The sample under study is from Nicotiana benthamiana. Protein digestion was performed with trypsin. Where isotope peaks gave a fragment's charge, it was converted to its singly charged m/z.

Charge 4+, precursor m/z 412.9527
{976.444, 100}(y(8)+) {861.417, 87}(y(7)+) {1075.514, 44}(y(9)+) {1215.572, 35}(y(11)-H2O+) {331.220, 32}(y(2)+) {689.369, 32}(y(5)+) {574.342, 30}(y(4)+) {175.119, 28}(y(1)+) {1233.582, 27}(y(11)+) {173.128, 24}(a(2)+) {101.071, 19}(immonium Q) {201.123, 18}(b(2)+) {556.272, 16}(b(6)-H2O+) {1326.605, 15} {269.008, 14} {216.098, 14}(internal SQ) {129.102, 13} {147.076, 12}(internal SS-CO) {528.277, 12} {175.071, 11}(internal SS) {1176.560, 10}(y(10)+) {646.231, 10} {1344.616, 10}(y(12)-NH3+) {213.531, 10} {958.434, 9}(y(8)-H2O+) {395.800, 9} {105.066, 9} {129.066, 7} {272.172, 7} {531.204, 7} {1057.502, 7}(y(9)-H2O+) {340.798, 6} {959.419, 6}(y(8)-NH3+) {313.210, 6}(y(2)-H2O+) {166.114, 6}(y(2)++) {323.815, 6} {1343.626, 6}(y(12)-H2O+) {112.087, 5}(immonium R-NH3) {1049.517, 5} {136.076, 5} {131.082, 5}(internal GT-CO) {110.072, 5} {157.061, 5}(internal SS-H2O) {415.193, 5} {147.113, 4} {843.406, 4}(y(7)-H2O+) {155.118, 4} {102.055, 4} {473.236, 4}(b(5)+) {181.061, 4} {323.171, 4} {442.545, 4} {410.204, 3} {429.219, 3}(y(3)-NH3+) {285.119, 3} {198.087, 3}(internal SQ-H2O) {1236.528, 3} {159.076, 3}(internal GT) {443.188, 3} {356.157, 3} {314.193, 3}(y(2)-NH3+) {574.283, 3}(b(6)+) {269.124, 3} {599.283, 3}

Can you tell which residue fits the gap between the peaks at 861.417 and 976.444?
The residue mass of aspartate (D) is 115.027, which matches the gap of 115.027.

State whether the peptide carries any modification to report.
No.

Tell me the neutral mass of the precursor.
The m/z less the proton mass (1.00728), all multiplied by 4, is 1647.782 Da.

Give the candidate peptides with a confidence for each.
LSSQGTVDGDDKDRR (0.99)

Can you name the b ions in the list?
b2, b5 and b6.